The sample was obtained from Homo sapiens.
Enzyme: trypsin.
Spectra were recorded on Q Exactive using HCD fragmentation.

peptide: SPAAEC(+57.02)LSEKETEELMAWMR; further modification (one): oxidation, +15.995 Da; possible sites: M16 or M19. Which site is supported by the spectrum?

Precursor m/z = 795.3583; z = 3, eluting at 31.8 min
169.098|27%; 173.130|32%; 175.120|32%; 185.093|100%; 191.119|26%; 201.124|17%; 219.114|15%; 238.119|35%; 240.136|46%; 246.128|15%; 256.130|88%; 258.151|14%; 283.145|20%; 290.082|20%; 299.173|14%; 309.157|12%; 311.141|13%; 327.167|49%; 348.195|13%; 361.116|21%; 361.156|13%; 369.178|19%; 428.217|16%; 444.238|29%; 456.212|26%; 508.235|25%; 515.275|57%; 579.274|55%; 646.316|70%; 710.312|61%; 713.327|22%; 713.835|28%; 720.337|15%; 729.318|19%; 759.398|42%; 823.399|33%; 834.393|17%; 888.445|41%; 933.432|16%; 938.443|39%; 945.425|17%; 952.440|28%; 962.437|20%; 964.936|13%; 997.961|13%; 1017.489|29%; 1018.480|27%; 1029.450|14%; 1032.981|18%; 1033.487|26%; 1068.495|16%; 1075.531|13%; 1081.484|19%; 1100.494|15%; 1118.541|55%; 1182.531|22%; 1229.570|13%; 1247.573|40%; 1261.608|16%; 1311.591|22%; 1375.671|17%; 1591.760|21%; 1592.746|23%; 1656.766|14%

M19 accounts for y3 at 508.235 and y4 at 579.274, which M16 cannot do. M19 is the site: SPAAEC(+57.02)LSEKETEELMAWM(+15.99)R.

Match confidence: 0.98
Peaks accounted for:
  175.12 y1
  508.24 y3
  579.27 y4
  710.31 y5
  823.40 y6
  952.44 y7
  1081.48 y8
  1182.53 y9
  720.34 y11(2+)
  964.94 y15(2+)
  1029.45 y16(2+)
  1100.49 y18(2+)
  185.09 b2
  256.13 b3
  327.17 b4
  456.21 b5
  444.24 y3-CH4SO
  515.28 y4-CH4SO
  646.32 y5-CH4SO
  759.40 y6-CH4SO
  888.45 y7-CH4SO
  1017.49 y8-CH4SO
  1118.54 y9-CH4SO
  1247.57 y10-CH4SO
  1375.67 y11-CH4SO
  1068.50 y18-CH4SO(2+)
  238.12 b3-H2O
  309.16 b4-H2O
  299.17 a4
  428.22 a5
  240.14 internal PAA
  361.12 internal AEC(+57.02)
  361.16 internal C(+57.02)LS
  369.18 internal PAAE